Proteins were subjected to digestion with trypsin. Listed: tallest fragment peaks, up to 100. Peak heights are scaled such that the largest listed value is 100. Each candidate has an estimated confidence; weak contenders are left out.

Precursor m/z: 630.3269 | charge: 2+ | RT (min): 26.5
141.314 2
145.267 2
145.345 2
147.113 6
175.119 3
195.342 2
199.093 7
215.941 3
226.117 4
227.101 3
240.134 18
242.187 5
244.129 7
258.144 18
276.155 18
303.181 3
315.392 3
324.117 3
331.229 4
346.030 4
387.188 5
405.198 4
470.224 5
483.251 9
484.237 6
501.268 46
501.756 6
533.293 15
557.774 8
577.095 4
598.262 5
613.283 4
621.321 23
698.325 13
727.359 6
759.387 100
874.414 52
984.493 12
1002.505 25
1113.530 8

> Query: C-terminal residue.
K = lysine.

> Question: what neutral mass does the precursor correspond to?
(m/z − 1.00728) × 2 = 1258.639 Da.

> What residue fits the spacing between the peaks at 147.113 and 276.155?
Gap of 129.042 observed, consistent with residue mass 129.043 for glutamate (E).

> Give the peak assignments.
147.113 is y1, 227.101 is int(PE), 240.134 is b3-H2O, 242.187 is int(IK), 244.129 is int(KD), 258.144 is b3, 276.155 is y2, 387.188 is y3-H2O, 405.198 is y3, 470.224 is int(KDPE), 483.251 is b5-H2O, 484.237 is b5-NH3, 501.268 is b5, 501.756 is y8^2, 533.293 is y4, 613.283 is int(PEKEE), 621.321 is parent-H2O^2, 727.359 is b7, 759.387 is y6, 874.414 is y7, 984.493 is b9, 1002.505 is y8, 1113.530 is b10

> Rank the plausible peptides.
1. GSIKDPEKEEK (99%)

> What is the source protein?
KH domain-containing protein At3g08620 (At3g08620, Q8GYR4), residues 180 to 190.